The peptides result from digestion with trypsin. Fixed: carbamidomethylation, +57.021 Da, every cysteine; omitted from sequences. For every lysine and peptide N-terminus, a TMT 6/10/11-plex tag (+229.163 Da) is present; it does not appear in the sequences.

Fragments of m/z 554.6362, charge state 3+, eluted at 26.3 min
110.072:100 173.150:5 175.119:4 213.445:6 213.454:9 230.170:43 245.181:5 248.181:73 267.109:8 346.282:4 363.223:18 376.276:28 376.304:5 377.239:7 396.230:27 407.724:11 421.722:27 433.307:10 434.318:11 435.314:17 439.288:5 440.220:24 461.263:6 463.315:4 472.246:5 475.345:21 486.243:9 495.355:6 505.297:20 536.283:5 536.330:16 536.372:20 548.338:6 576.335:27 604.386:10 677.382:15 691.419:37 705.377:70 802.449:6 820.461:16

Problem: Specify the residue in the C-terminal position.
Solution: Residue: lysine (K).

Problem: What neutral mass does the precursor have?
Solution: By the relation M = (m/z − 1.00728) × 3, M is 1660.887 Da.

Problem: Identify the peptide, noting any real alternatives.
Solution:
- FQAEHESEVK - 99%

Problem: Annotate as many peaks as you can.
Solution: 376.276 (y1) | 475.345 (y2) | 604.386 (y3) | 691.419 (y4) | 820.461 (y5) | 377.239 (b1) | 505.297 (b2) | 576.335 (b3) | 705.377 (b4) | 421.722 (b5^2) | 486.243 (b6^2) | 802.449 (y5-18) | 548.338 (a3) | 677.382 (a4) | 267.109 (internal-EH) | 110.072 (immonium H) | 230.170 (tag ion)

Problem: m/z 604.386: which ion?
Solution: The peak at m/z 604.386 belongs to y3, i.e. the last 3 residues (EVK), charge 1+.

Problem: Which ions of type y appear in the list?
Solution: y1, y2, y3, y4 and y5.

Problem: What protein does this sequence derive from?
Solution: Trigger factor (tig, Q935Z3), residues 285 to 294; number of other genes with the same peptide: 1.

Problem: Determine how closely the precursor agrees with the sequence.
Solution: Against the calculated m/z of 554.6348, the error is +2.5 ppm.